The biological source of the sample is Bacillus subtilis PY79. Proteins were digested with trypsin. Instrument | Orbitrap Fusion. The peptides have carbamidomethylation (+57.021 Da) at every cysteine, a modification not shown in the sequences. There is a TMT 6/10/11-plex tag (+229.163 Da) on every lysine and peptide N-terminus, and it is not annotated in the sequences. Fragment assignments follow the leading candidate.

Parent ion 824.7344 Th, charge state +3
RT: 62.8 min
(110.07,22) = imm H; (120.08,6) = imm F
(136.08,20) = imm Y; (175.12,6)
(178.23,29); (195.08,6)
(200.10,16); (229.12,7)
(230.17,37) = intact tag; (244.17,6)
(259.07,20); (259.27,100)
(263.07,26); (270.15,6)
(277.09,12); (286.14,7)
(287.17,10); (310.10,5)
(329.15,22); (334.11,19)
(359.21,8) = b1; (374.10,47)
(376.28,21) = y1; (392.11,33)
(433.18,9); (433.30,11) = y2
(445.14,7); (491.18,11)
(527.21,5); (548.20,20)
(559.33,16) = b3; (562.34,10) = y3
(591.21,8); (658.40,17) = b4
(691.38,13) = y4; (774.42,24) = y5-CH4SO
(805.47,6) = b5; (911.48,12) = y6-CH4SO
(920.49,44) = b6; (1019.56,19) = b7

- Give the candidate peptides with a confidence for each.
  {"EVTVFDVYEGEHM(+15.99)EEGK": "confident"}

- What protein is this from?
  Phenylalanine--tRNA ligase beta subunit (pheT, P17922), residues 746 to 762.

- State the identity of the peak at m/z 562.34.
  You are looking at y3 at m/z 562.34, which corresponds to the last 3 residues (EGK), charge 1+.